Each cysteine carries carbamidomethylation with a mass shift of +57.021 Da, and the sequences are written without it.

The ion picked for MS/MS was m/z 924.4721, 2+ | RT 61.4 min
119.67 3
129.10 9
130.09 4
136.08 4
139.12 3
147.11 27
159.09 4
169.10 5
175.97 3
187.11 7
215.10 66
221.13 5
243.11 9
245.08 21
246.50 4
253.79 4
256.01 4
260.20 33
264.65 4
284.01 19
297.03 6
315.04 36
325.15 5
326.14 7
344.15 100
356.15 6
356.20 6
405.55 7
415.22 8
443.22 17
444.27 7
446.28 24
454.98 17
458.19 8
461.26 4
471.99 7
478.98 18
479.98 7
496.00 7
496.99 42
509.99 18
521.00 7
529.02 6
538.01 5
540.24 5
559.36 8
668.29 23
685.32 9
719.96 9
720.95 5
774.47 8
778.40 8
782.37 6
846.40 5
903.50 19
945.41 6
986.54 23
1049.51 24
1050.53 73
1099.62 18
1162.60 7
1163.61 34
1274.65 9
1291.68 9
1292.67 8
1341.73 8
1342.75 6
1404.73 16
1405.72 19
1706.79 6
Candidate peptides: {"VDEVNQIM[Oxidation]ETNLWLK": "firm"}
Elemental formula: C81H130N20O27S
Monoisotopic mass: 1846.9135 Da
Precursor error: +8.7 ppm
Explained intensity: 62%
Bond coverage: 11 of 14
Source protein: Neuronal acetylcholine receptor subunit alpha-3 (CHRNA3, P32297)
Protein positions: 74-88
Residues whose order the peaks leave open: V1-D2, E9-N11
What each peak is: y1-H2O 129.10 | y1-NH3 130.09 | y1 147.11 | imm(W) 159.09 | a2 187.11 | b2 215.10 | int(NQ) 243.11 | int(DE) 245.08 | y2 260.20 | b3-H2O 326.14 | b3 344.15 | int(NQI) 356.20 | a4 415.22 | b4 443.22 | y3 446.28 | int(DEVN) 458.19 | b5-NH3 540.24 | y4 559.36 | b6-NH3 668.29 | b6 685.32 | y7 903.50 | y8-CH4SO 986.54 | y8 1050.53 | y9-CH4SO 1099.62 | y9 1163.61 | y10-NH3 1274.65 | y10 1291.68 | y11-CH4SO 1341.73 | y11 1405.72

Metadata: This sample is of Homo sapiens origin. The proteins were cleaved with trypsin. The fragments were produced by HCD.